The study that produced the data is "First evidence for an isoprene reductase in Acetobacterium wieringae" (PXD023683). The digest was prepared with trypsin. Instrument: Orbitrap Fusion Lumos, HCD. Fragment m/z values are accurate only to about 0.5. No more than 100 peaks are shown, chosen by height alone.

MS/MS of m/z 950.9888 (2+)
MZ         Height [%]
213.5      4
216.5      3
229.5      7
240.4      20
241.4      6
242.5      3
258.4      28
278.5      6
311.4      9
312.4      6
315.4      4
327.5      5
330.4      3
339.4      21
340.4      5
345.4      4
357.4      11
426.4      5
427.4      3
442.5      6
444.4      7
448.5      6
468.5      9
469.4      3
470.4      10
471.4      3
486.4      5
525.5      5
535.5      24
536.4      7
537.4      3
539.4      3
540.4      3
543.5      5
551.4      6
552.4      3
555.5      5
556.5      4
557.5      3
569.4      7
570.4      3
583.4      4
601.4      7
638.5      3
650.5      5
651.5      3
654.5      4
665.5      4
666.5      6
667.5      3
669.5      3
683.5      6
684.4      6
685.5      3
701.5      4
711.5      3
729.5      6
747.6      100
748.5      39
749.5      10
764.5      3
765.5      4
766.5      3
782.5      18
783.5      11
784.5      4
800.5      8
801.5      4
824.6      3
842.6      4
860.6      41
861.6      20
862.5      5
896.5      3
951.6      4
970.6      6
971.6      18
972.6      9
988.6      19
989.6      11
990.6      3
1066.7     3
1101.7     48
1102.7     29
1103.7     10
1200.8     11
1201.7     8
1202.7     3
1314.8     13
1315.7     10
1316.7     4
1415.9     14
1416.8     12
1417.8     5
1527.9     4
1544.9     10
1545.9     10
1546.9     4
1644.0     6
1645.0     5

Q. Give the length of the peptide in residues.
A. 17 residues long.

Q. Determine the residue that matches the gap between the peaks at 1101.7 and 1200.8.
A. Delta = 99.1; match: valine (V) (residue mass 99.1).

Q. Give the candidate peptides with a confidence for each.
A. EQVETNVLQLPDSGLMK, near certain, 99%

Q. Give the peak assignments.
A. 339.4 b3-H2O, 357.4 b3, 448.5 y4, 468.5 b4-H2O, 486.4 b4, 535.5 y5, 536.4 y5 isotope, 569.4 b5-H2O, 650.5 y6, 651.5 y6 isotope, 683.5 b6-H2O, 701.5 b6, 729.5 y7-H2O, 747.6 y7, 748.5 y7 isotope, 782.5 b7-H2O, 800.5 b7, 801.5 b7 isotope, 842.6 y8-H2O, 860.6 y8, 861.6 y8 isotope, 896.5 b8-NH3, 970.6 y9-H2O, 971.6 y9-NH3, 972.6 y9-NH3 isotope, 988.6 y9, 989.6 y9 isotope, 1101.7 y10, 1102.7 y10 isotope, 1200.8 y11, 1201.7 y11 isotope, 1314.8 y12, 1315.7 y12 isotope, 1415.9 y13, 1416.8 y13 isotope, 1527.9 y14-NH3, 1544.9 y14, 1545.9 y14 isotope, 1644.0 y15, 1645.0 y15 isotope

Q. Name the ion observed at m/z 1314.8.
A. The peak at m/z 1314.8 is the ion y12, which here means the last 12 residues (NVLQLPDSGLMK), charge 1+.

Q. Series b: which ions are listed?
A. b3, b4, b6 and b7.

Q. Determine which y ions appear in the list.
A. y4, y5, y6, y7, y8, y9, y10, y11, y12, y13, y14 and y15.

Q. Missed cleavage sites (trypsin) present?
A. Zero missed sites.